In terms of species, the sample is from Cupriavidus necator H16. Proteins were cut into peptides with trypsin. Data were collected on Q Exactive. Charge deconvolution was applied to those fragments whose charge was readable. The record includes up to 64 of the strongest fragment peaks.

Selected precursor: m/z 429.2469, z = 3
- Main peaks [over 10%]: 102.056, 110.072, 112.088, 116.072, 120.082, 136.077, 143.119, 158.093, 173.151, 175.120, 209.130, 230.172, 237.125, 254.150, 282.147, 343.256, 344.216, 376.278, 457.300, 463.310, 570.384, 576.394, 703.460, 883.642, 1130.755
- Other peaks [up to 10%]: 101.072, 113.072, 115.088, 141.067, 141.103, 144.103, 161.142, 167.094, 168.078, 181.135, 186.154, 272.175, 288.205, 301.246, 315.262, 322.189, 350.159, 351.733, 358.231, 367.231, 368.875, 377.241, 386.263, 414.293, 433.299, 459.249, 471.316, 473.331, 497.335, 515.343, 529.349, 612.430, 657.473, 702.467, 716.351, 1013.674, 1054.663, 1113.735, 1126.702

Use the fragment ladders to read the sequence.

Taking the precursor at m/z 429.2469 with its charge of 3+, we get a neutral mass of 1284.719 Da.

y series, reading in from the C-terminus, initial value water plus a proton (19.018):
y1 175.120: +156.102 = R
y2 322.189: +147.069 = F
y3 459.249: +137.060 = H
y5 716.351: +257.102 = a gap, perhaps A + W, or C(+57.02) + P, or E + Q
Mass difference, last y ion to MH+: 569.38 = a gap, left open

b ladder as read from the N-terminus, with a proton (1.007) as the base:
b1 344.216: +343.209 = N with the terminal +229.16
b2 457.300: +113.084 = L/I
b3 570.384: +113.084 = L/I

Sequence with mass gaps: [+229.1629]-NLL[257.102]HFR. Each L may be isoleucine.

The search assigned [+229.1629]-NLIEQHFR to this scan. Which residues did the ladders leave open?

Gap 257.102 -> EQ (257.101)
Total: 1284.714 Da calculated, 1284.719 Da from the precursor.

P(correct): 0.98
Assigned peaks: whole tag at 230.172 | y1 at 175.120 | immonium H at 110.072 | immonium F at 120.082 | b2 at 457.300 | b1 at 344.216 | y1-NH3 at 158.093 | immonium R-NH3 at 112.088 | b3 at 570.384 | immonium E at 102.056 | immonium Q at 101.072 | y2 at 322.189 | y3 at 459.249 | y5 at 716.351